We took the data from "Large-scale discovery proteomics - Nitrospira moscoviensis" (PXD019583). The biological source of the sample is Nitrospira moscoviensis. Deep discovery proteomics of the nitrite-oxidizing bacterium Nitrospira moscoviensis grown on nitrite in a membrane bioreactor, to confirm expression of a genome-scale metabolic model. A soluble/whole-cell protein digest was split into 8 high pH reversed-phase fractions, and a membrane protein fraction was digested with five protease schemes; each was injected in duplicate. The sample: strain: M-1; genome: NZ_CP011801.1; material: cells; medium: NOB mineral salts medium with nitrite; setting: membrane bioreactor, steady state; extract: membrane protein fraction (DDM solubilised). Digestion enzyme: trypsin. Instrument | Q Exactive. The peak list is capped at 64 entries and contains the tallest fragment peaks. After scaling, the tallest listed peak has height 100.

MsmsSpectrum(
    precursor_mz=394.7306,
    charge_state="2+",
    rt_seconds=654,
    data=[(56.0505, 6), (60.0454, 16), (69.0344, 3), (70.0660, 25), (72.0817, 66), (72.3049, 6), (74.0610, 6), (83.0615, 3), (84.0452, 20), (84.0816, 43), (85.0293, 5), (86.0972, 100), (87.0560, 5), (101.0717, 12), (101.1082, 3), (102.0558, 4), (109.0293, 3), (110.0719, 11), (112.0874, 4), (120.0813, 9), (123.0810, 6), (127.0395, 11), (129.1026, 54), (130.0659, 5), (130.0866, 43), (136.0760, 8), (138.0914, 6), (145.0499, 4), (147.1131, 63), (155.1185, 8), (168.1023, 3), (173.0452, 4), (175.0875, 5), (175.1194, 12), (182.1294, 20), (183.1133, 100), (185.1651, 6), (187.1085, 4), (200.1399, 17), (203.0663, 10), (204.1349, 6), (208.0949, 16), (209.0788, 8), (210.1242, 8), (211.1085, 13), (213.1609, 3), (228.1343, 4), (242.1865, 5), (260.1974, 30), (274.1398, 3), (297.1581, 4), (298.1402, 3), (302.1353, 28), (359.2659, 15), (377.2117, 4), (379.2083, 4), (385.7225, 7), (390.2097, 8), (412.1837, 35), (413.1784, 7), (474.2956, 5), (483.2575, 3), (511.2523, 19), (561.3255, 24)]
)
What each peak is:
y1 +K	147.11
y2 +L	260.20
y3 +V	359.27
y4 +D	474.30
y5 +S	561.33
b2 +QV	228.13
y1-H2O	129.10
y1-NH3	130.09
y2-H2O	242.19
b2-H2O	210.12
b2-NH3	211.11
b3-H2O	297.16
b3-NH3	298.14
b4-H2O	412.18
b5-H2O	511.25
a1	101.07
a2	200.14
parent-H2O++	385.72
int. VL-CO	185.17
int. VS	187.11
int. SD	203.07
int. VL	213.16
int. VSD	302.14
imm(S)	60.05
imm(V)	72.08
imm(Q-NH3)	84.05
imm(K-NH3)	84.08
imm(L/I)	86.10
imm(K)	101.11
Best candidate: QVSDVLK
Certainty: 99%
Mods: none; Intensity explained: 66%; Bond coverage: 5 of 6; Protein match: OmpA-like domain-containing protein (NITMOv2_2507, A0A0K2GD97); Location: 409-415; Taxon: Nitrospira moscoviensis